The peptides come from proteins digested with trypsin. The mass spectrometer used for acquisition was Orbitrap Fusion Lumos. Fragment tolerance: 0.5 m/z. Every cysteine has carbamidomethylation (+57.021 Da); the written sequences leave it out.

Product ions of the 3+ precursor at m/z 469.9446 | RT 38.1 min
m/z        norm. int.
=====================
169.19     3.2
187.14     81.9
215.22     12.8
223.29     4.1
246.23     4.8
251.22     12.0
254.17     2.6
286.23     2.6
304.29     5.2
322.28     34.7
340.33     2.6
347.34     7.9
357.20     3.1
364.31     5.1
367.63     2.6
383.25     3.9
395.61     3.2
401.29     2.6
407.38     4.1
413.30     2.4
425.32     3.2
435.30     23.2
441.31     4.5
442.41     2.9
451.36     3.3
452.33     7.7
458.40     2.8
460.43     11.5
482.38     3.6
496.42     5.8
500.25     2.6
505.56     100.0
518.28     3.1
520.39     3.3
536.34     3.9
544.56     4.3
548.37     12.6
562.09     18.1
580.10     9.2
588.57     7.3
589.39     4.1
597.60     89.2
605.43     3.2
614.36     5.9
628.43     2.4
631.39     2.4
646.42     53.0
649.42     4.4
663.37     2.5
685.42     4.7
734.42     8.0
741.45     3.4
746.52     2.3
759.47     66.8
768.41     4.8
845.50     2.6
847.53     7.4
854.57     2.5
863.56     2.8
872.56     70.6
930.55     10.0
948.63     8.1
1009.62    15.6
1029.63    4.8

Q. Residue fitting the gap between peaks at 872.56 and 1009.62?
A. The peaks are 137.06 apart, matching histidine (H) with residue mass 137.06.

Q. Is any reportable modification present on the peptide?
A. None.

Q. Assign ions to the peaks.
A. y2 (246.23), y3 (347.34), y4 (460.43), y6 (646.42), y7 (759.47), y8 (872.56), y9 (1009.62), y9²⁺ (505.56), y10²⁺ (562.09), y11²⁺ (597.60), b2 (215.22), b3 (286.23), b5 (536.34), b6 (649.42), b9 (948.63), y6-H2O (628.43), y8-H2O (854.57), b9-H2O (930.55), a2 (187.14)

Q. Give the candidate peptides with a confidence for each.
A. DVALHLLGELTVK - almost certain, 99%

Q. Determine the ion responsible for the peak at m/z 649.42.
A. m/z 649.42 is b6: the first 6 residues (DVALHL), charge 1+.

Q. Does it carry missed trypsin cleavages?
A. Missed sites: 0.

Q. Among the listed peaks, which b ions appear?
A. b2, b3, b5, b6 and b9.

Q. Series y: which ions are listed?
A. y2, y3, y4, y6, y7, y8, y9, y10 and y11.